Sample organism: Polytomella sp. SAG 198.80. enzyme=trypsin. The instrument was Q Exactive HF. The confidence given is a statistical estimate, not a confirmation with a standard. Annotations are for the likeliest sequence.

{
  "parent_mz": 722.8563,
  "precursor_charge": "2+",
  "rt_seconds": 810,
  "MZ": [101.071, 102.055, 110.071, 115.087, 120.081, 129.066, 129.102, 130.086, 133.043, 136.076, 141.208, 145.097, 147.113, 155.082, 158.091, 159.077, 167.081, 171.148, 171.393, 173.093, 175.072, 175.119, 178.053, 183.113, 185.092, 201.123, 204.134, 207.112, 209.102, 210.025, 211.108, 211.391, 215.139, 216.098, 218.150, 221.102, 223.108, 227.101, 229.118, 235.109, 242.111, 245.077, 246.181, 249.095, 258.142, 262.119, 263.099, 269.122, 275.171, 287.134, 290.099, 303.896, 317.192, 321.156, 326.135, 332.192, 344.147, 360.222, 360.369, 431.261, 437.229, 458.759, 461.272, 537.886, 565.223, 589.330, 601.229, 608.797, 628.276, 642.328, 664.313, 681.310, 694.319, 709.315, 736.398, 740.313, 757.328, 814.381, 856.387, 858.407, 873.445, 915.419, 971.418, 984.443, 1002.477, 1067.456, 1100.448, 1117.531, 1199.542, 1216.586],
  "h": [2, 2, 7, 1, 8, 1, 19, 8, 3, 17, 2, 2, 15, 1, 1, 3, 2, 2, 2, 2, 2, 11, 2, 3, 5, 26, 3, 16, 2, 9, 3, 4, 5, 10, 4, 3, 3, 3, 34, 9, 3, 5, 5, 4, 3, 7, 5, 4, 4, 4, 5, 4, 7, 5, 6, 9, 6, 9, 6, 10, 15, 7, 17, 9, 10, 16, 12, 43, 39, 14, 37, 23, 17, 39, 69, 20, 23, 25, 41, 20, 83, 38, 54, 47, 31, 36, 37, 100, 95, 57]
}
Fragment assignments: Imm-Q = 101.071 | Imm-E = 102.055 | Imm-H = 110.071 | Imm-F = 120.081 | y1-H2O = 129.102 | y1-NH3 = 130.086 | y1 = 147.113 | a2 = 201.123 | b2-H2O = 211.108 | int. TN = 216.098 | b2 = 229.118 | int. DE = 245.077 | y2 = 246.181 | int. EVD-H2O = 326.135 | int. EVD = 344.147 | y3 = 360.222 | y7++ = 437.229 | y4 = 461.272 | y5 = 589.330 | y10++ = 608.797 | y11-H2O++ = 664.313 | b6 = 709.315 | y6 = 736.398 | b7 = 856.387 | y7 = 873.445 | b8 = 984.443 | y9 = 1117.531 | b10 = 1199.542 | y10 = 1216.586
Suggested sequence: VEVDEHFQTNVK (almost certain, 99%)
Formula: C63H97N17O22; Monoisotopic mass: 1443.6994 Da; Share of listed intensity explained: 57%; Bond coverage: 9 of 11; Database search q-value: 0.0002; Protein match: Dihydrolipoyl dehydrogenase (PPAR00522_LOCUS5763, A0A6U0UY25); Position in protein: 332-343; Observed mass: 1443.698 Da; Residues the ladder does not order: V1-E2, D4-E5